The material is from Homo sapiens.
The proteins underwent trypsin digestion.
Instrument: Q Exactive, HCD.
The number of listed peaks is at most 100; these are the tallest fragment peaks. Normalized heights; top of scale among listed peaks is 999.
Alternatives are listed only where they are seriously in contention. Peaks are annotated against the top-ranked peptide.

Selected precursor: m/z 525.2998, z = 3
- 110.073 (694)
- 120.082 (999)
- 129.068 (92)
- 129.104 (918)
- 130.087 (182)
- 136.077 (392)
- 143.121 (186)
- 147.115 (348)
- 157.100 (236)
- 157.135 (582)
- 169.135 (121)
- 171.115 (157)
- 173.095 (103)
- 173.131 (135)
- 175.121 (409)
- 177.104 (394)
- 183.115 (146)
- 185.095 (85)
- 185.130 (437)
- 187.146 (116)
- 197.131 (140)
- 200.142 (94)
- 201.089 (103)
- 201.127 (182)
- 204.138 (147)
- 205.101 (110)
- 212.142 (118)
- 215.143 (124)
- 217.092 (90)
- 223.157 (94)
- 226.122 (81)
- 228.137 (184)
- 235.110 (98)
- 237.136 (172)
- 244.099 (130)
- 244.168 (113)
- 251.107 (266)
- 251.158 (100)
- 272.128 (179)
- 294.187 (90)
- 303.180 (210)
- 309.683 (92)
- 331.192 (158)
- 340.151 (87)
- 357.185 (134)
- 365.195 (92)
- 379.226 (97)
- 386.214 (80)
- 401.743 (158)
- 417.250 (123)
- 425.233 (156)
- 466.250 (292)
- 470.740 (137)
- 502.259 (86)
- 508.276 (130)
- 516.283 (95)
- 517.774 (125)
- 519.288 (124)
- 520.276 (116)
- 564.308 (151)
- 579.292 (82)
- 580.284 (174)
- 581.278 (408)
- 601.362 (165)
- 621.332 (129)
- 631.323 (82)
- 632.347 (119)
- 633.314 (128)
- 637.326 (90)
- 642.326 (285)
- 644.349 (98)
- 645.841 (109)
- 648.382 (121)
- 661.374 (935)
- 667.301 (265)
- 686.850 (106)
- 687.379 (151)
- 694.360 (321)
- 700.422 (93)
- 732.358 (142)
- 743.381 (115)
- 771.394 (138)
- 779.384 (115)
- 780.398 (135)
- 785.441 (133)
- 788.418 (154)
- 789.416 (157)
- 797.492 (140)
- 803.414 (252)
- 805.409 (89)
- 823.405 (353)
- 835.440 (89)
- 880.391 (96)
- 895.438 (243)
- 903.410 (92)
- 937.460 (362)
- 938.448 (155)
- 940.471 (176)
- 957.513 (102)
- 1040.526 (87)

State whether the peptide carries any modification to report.
None.

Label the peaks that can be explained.
F immonium = 120.082, y5 = 661.374, H immonium = 110.073, a2 = 157.135, b2 = 185.130, y1 = 175.121, y5++ = 331.192, y6 = 789.416, y4 = 564.308, b7 = 785.441, precursor-H2O+++ = 519.288, y3 = 417.250, b6 = 648.382, y10++ = 645.841, y11-NH3++ = 686.850, y5-NH3 = 644.349, internal HIN = 365.195, y10-NH3++ = 637.326, y8 = 1040.526, y6-H2O++ = 386.214

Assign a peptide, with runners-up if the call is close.
AIVHINHQPFLER
Estimated probability: 0.99

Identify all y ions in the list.
y1, y3, y4, y5, y6, y8 and y10.

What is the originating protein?
Probable ATP-dependent RNA helicase DDX5 (DDX5, P17844), residues 152 to 164.